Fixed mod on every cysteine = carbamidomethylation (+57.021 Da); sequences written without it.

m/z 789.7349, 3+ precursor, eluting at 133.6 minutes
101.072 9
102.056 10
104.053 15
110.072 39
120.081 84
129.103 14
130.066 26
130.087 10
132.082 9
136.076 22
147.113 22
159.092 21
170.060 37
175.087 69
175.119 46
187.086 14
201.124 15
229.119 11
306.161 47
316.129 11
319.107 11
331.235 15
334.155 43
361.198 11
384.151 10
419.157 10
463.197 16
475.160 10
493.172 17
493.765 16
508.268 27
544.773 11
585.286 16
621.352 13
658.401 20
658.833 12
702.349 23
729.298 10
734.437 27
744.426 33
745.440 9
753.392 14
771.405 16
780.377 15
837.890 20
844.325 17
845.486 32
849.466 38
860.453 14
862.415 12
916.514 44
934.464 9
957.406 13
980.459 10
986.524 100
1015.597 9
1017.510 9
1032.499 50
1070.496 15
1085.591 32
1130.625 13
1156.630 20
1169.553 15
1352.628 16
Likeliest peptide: IGQGASGTVYTAMDVATGQEVAIK
ID confidence: probable, 90%
Mods: none
Formula: C101H167N27O36S
Share of listed intensity explained: 22%
Backbone bonds with an ion: 9 of 23
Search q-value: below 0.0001
Protein match: Serine/threonine-protein kinase PAK 1 (PAK1, Q13153)
Protein positions: 276-299
Peaks accounted for:
y(9): 916.514
y(7): 744.426
y(8): 845.486
immonium Y: 136.076
y(1): 147.113
b(14): 1352.628
b(9): 771.405
immonium M: 104.053
y(3): 331.235
y(1)-H2O: 129.103
b(9)-H2O: 753.392
y(11): 1130.625
immonium E: 102.056
y(1)-NH3: 130.087
immonium Q: 101.072
b(11)-H2O: 1017.510
b(10): 934.464
y(10): 1015.597

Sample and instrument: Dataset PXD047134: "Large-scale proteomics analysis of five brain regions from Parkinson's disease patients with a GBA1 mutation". Taxon: Homo sapiens. The sample: material: brain tissue; clinical group: idiopathic Parkinson's disease. Proteolysis was carried out with trypsin. Fragmentation was carried out by HCD, with Q Exactive HF as the instrument.